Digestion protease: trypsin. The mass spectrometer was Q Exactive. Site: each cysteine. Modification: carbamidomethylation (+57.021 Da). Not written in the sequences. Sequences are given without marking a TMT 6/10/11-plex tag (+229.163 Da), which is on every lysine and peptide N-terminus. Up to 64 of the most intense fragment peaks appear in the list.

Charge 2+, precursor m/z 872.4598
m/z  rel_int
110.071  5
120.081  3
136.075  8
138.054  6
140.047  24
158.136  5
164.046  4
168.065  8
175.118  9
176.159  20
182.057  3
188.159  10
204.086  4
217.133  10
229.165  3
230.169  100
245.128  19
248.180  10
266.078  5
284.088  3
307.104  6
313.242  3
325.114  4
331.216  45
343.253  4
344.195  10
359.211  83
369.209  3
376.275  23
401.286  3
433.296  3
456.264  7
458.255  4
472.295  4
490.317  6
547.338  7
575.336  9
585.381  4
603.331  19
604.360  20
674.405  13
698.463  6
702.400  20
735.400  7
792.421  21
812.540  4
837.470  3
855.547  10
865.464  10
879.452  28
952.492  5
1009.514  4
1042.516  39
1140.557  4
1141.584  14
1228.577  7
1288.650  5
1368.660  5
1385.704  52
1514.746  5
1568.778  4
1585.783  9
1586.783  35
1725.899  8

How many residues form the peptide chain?
Its length is 12 residues.

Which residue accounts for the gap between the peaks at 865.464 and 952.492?
The difference is 87.028, which corresponds to serine (S), residue mass 87.032.

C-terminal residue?
That is lysine (K).

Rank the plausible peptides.
EPFVYSGMGGNK
How sure: confident, 99%
Competing matches: none found

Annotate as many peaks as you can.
{"120.081": "immonium F", "136.075": "immonium Y", "217.133": "internal PF-CO", "230.169": "intact tag", "245.128": "internal PF", "331.216": "a1", "344.195": "internal PFV", "359.211": "b1", "376.275": "y1", "456.264": "b2", "490.317": "y2", "547.338": "y3", "575.336": "a3", "603.331": "b3", "604.360": "y4", "674.405": "a4", "702.400": "b4", "735.400": "y5", "792.421": "y6", "837.470": "a5", "865.464": "b5", "879.452": "y7", "952.492": "b6", "1009.514": "b7", "1042.516": "y8", "1140.557": "b8", "1141.584": "y9", "1288.650": "y10", "1385.704": "y11"}